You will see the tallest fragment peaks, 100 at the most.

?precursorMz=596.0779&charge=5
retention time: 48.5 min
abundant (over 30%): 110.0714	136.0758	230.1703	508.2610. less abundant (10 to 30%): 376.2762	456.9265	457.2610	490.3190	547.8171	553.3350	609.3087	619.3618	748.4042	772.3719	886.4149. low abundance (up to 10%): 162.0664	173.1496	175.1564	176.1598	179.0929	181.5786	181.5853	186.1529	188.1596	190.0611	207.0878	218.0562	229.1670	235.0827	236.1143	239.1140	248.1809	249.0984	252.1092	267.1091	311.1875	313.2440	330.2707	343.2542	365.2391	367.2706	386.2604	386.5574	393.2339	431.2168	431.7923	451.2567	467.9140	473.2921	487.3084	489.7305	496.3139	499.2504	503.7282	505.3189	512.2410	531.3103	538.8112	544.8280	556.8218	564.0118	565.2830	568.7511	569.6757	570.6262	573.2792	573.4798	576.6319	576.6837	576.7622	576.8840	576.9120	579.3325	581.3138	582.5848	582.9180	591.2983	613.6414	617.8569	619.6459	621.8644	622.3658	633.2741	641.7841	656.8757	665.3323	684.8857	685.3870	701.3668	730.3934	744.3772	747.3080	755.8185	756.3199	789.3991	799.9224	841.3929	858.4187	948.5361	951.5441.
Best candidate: [TMT6plex]-YDTYNHEENDGS[Phospho]HK[TMT6plex]EENK[TMT6plex] [0.99]
PTMs: a TMT 6/10/11-plex tag on the N-terminus, phosphorylation on S12, a TMT 6/10/11-plex tag on K14 and a TMT 6/10/11-plex tag on K18; Precursor mass error: -0.4 ppm; Matched intensity: 64%; Cleavages seen: 14 of 17; Protein's organism: Plasmodium falciparum
Fragment annotation: 110.0714 (immonium H), 136.0758 (immonium Y), 230.1703 (whole tag), 239.1140 (int HE-CO), 249.0984 (int HE-H2O), 252.1092 (int NH), 267.1091 (int HE), 365.2391 (a1), 376.2762 (y1), 393.2339 (b1), 473.2921 (y2-NH3), 487.3084 (int K[TMT6plex]E), 490.3190 (y2), 503.7282 (b6-NH3++), 508.2610 (b2), 512.2410 (b6++), 553.3350 (y5++), 576.7622 (b7++), 581.3138 (a3), 591.2983 (b3-H2O), 609.3087 (b3), 619.3618 (y3), 621.8644 (y6++), 622.3658 (y6++ iso1), 684.8857 (y8-H3PO4++), 685.3870 (y8-H3PO4++ iso1), 730.3934 (y4-H2O), 744.3772 (a4), 747.3080 (b10-NH3++), 748.4042 (y4), 755.8185 (b10++), 756.3199 (b10++ iso1), 772.3719 (b4), 858.4187 (a5), 886.4149 (b5)

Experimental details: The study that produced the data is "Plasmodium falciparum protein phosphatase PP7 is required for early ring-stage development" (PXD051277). The origin of the sample is Plasmodium falciparum 3D7. Recorded for this sample: strain: 3D7 DiCre PP7-HA:loxP; material: schizonts (saponin-lysed parasite pellet); medium: RPMI 1640 with Albumax II in human erythrocytes; extract: SMOAC phosphopeptide enrichment, basic reversed-phase fractionation; tmt channels: vehicle (DMSO) vs rapamycin-induced PP7 disruption, 5 each; fraction: fraction 4. The protease here was trypsin. The spectra come from Orbitrap Eclipse, and fragmentation was by HCD.